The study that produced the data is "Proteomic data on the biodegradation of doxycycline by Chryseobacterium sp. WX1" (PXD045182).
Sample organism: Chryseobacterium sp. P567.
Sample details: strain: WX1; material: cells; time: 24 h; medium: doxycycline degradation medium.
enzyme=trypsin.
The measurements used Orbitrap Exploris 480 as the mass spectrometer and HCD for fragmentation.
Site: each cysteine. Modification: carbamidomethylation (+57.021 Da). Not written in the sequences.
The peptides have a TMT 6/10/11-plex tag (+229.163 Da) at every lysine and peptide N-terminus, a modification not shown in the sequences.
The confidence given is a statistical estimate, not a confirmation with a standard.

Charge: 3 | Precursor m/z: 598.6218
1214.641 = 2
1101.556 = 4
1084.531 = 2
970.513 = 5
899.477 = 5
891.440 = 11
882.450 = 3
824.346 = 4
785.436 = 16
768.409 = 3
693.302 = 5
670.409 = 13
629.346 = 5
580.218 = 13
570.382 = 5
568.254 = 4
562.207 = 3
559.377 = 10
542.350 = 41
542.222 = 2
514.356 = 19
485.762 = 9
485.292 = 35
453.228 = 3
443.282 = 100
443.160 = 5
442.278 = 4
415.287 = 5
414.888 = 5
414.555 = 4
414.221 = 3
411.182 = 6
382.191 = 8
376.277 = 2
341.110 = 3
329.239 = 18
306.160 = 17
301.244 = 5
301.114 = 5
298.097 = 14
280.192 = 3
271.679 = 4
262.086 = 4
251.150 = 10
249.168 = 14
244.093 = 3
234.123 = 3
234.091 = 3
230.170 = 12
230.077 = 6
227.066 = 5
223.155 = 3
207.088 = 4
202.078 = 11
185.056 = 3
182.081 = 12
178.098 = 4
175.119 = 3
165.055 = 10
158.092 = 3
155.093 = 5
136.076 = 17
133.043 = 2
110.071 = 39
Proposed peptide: VNVQDNAMLHCTY (99%)
Mods: only the fixed ones
Precursor mass error: -0.2 ppm
Explained intensity: 69%
Observed mass: 1792.844 Da
Stretches of unproven order: C11-T12
Fragment assignments:
y1: 182.081
y3: 443.160
y4: 580.218
y5: 693.302
y6: 824.346
b1: 329.239
b2: 443.282
b3: 542.350
b4: 670.409
b5: 785.436
b6: 899.477
b7: 970.513
b8: 1101.556
b9: 1214.641
y4-18: 562.207
b5-17: 768.409
b6-17: 882.450
b8-17: 1084.531
a1: 301.244
a2: 415.287
a3: 514.356
LH-28 internal: 223.155
DN internal: 230.077
CT-28 internal: 234.091
QD internal: 244.093
LH internal: 251.150
CT internal: 262.086
HC internal: 298.097
DNA internal: 301.114
MLH internal: 382.191
LHC internal: 411.182
AMLH internal: 453.228
MLHC internal: 542.222
H immonium: 110.071
C(cam) immonium: 133.043
Y immonium: 136.076
tag ion: 230.170